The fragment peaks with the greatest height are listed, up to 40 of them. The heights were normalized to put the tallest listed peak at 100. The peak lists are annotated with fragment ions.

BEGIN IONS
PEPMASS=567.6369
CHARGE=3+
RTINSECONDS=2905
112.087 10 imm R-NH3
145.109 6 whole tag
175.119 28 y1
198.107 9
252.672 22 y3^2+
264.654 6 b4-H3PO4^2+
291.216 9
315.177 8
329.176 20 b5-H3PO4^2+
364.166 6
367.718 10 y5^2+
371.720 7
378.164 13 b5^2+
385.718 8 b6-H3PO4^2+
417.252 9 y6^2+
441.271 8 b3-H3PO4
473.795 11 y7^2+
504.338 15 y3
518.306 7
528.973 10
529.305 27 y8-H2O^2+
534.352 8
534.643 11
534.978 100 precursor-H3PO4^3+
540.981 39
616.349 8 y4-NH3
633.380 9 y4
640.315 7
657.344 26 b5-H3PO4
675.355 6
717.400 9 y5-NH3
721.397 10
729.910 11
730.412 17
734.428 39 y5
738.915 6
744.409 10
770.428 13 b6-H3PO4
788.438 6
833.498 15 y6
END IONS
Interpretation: [iTRAQ4plex]-RAS[Phospho]SEIVTEGK[iTRAQ4plex]R
Probability: 55%
Alternative assignments: [iTRAQ4plex]-RASS[Phospho]EIVTEGK[iTRAQ4plex]R [40%]
Too few site-determining ions to place the modification firmly.
Protein: Sentrin-specific protease 7 (Senp7, Q8BUH8); Precursor neutral mass: 1699.889 Da

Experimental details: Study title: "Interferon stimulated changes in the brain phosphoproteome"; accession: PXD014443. This sample is of Mus musculus origin. Sample conditions: material: primary astrocytes; extract: singly phosphorylated peptides; fraction: 2. Protease for the digest: trypsin. These spectra were measured on Q Exactive.